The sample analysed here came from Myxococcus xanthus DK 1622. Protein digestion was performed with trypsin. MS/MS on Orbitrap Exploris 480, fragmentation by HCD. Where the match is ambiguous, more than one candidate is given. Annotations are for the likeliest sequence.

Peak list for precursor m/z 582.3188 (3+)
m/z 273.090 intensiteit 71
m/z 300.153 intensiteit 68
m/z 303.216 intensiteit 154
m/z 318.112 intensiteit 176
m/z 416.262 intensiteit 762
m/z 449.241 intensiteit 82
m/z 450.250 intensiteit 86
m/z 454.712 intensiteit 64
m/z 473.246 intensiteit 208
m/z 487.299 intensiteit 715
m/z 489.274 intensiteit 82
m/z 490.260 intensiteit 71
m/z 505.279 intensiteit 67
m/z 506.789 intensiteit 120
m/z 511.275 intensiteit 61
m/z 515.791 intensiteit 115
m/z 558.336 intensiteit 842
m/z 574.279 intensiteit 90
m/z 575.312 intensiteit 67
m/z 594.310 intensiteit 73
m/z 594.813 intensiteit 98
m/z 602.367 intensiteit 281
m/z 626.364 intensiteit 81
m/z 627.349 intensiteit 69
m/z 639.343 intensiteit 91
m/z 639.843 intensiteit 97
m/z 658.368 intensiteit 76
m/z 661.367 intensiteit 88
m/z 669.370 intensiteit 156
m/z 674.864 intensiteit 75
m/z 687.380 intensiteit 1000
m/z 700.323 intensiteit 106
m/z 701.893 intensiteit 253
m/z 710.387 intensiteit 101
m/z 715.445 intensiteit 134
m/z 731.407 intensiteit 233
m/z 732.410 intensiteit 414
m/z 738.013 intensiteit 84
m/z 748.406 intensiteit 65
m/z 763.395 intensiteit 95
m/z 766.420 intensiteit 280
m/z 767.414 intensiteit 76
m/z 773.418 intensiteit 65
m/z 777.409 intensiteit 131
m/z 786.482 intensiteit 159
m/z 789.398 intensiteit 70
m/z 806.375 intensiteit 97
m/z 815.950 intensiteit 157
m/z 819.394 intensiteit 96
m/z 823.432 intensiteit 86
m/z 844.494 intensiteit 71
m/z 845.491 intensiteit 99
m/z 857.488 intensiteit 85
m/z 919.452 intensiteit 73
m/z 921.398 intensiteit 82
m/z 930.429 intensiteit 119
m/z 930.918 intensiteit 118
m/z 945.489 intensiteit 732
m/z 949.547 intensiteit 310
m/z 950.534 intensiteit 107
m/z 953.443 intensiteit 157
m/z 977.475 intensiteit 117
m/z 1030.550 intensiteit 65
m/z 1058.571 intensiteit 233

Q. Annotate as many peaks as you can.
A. 416.262 y(4), 487.299 y(5) +A, 558.336 y(6) +A, 687.380 y(7) +E, 857.488 y(9) +GL, 823.432 y(16)²⁺, 626.364 b(6), 945.489 b(9) +FDG, 473.246 b(9)²⁺, 1058.571 b(10) +L, 594.310 b(11)²⁺ +E, 669.370 y(7)-H2O, 777.409 b(16)-NH3²⁺, 300.153 GLE internal, 594.813 b(11)²⁺ isotope

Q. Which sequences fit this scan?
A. VGMKPLFDGLEAAGIAR (confidence 0.99)
Looks chimeric with: TLYALGLSIGR (2+, m/z 582.34): 449.241 b(4), 715.445 y(7), 786.482 y(8), 949.547 y(9)